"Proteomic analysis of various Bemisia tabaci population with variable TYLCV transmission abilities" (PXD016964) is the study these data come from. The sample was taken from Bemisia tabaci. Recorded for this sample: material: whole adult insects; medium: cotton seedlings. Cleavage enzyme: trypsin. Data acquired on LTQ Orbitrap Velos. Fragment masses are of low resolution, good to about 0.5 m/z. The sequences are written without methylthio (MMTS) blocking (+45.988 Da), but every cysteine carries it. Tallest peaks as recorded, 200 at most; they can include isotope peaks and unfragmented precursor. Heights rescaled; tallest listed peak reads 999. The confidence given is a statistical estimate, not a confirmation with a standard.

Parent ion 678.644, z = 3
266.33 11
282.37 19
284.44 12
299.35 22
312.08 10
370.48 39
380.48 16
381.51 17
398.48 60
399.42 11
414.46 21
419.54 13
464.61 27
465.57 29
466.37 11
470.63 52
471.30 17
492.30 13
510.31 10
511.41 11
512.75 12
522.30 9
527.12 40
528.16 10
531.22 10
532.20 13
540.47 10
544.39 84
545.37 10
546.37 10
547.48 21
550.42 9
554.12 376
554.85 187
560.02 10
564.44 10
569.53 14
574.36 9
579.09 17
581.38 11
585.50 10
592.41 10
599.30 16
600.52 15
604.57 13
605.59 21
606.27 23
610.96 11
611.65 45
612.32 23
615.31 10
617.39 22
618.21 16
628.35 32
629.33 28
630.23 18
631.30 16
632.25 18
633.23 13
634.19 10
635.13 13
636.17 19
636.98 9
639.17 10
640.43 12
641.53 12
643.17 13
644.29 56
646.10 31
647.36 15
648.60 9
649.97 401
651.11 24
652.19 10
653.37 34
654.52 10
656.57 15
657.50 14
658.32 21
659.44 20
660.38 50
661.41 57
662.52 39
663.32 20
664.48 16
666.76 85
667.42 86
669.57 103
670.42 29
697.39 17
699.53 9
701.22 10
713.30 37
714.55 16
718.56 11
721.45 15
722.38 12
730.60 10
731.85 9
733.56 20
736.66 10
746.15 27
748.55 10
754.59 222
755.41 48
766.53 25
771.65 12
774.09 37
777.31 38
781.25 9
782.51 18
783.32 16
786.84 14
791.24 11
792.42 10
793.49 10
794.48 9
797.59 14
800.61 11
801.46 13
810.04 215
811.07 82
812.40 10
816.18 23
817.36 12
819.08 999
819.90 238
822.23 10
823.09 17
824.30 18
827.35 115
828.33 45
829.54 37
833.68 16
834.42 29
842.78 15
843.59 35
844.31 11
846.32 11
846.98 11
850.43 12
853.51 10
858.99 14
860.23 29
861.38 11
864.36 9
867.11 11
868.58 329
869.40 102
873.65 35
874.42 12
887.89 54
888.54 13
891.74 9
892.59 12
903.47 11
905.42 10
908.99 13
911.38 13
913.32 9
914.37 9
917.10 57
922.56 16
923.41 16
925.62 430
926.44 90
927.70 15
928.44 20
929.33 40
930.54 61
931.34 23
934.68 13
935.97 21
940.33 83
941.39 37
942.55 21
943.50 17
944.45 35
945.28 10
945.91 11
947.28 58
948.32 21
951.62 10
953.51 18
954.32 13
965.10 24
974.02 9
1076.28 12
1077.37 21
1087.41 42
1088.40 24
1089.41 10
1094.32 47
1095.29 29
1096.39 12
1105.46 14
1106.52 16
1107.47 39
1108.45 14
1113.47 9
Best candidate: SPNVECTGLFINNEWHK (confidence 99%)
Mods: only the fixed ones
Formula: C89H132N24O27S2
Theoretical neutral mass: 2032.9135 Da
Bonds covered: 10 of 16
Organism: Bemisia tabaci
Marked peaks: 819.08 is y(13)++ | 925.62 is y(15)++ | 649.97 is y(16)+++ | 868.58 is y(14)++ | 754.59 is y(12)++ | 810.04 is y(13)-H2O++ | 827.35 is y(6) | 544.39 is y(8)++ | 940.33 is y(7) | 947.28 is b(9) | 1094.32 is b(10) | 828.33 is y(6) isotope | 1087.41 is y(8) | 527.12 is b(5) | 777.31 is b(7) | 713.30 is y(5) | 941.39 is y(7) isotope | 1095.29 is b(10) isotope | 1088.40 is y(8) isotope | 948.32 is b(9) isotope | 528.16 is b(5) isotope